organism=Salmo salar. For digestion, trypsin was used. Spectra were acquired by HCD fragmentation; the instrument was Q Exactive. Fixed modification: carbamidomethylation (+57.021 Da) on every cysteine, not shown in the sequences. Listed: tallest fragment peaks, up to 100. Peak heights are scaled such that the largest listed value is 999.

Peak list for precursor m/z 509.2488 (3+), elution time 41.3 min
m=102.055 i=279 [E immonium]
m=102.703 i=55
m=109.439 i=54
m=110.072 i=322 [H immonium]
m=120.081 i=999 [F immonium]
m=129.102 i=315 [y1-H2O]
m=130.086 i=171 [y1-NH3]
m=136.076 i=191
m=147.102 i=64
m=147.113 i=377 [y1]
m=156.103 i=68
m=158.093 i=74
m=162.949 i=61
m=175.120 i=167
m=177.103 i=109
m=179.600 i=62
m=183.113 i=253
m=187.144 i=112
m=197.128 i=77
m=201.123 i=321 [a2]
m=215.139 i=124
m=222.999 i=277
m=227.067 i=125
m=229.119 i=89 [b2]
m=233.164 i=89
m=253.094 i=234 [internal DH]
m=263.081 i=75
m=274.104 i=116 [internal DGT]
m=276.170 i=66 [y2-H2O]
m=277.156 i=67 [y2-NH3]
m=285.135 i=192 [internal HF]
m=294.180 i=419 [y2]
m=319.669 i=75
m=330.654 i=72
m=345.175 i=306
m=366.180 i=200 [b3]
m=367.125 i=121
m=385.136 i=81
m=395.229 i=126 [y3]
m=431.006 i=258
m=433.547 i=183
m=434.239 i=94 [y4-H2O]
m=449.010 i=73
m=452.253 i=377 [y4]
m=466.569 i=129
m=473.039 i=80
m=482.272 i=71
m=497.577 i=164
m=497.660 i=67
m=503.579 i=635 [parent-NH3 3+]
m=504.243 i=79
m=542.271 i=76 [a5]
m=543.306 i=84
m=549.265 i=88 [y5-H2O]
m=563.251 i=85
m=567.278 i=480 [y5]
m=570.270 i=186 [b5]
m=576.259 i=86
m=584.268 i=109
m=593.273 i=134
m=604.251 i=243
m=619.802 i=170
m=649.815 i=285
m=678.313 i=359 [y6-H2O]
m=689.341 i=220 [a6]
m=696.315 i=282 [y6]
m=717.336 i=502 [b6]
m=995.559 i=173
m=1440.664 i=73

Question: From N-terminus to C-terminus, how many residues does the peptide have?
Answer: 13 residues.

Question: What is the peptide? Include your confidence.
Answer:
1. IDHFGFLEDGTFK [firm, 99%]